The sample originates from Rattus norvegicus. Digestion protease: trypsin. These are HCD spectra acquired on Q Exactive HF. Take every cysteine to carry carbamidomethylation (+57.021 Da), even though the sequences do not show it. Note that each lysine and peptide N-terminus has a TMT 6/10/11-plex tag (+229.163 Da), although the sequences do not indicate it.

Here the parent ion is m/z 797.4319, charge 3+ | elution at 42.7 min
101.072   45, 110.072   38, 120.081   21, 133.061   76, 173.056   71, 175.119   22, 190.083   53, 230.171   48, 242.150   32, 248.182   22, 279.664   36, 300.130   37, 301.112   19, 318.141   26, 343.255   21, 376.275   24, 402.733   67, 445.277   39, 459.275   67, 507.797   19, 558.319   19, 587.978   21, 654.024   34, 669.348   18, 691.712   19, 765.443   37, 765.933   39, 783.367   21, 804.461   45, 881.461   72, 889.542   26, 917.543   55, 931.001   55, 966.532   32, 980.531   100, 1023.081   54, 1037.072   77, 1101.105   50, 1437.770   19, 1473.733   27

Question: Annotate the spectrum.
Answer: immonium Q (101.072), immonium F (120.081), y(1) (133.061), y(2)-NH3 (173.056), y(2) (190.083), cleaved tag (230.171), LQ internal (242.150), b(3)^2+ (279.664), y(3)-H2O (300.130), y(3)-NH3 (301.112), y(3) (318.141), b(5)^2+ (402.733), b(6)^2+ (459.275), b(7)^2+ (507.797), b(3) (558.319), b(5) (804.461), b(13)^2+ (881.461), a(6) (889.542), b(6) (917.543), b(14)^2+ (931.001), b(15)^2+ (980.531), b(16)^2+ (1037.072), b(17)^2+ (1101.105), y(13) (1473.733)

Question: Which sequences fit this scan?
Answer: RGDVFIPYESRPDVVLQGN - almost certain

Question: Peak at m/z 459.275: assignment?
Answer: m/z: 459.275 | Ion: b(6)^2+ | Description: the first 6 residues (RGDVFI), charge 2+

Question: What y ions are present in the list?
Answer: y1, y2, y3 and y13.

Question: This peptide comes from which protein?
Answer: Laminin subunit alpha-5 (Lama5, F1MAN8), residues 1722 to 1740.